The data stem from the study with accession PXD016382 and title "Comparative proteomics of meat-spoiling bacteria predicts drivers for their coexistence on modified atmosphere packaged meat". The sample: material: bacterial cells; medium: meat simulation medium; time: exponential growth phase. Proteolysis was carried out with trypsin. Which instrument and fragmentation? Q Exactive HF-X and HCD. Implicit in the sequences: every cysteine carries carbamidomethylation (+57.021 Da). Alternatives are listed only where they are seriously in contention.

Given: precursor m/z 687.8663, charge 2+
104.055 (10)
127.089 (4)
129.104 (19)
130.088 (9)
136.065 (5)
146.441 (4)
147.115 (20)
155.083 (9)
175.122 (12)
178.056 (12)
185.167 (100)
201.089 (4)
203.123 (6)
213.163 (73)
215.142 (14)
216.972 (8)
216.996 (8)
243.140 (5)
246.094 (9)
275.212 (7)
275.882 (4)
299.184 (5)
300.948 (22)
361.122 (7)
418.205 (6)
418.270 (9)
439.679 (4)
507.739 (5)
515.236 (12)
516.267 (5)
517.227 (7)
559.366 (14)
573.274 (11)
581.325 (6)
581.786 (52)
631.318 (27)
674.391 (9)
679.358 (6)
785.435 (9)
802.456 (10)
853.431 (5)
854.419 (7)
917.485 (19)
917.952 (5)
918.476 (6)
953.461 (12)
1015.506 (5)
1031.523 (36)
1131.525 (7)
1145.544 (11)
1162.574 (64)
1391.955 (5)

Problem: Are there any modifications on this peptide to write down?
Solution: Nope.

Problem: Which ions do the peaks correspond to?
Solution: 147.12 y1 | 275.21 y2 | 559.37 y5 | 674.39 y6 | 802.46 y7 | 917.49 y8 | 1031.52 y9 | 516.27 y9^2 | 1162.57 y10 | 581.79 y10^2 | 631.32 y11^2 | 213.16 b2 | 573.27 b5 | 129.10 y1-18 | 130.09 y1-17 | 785.44 y7-17 | 1145.54 y10-17 | 185.17 a2 | 679.36 parent-17^2 | 246.09 internal-MN | 361.12 internal-MND | 104.06 imm M

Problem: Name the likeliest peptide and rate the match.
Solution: IVMNDQDGNLKK
Match confidence: 99%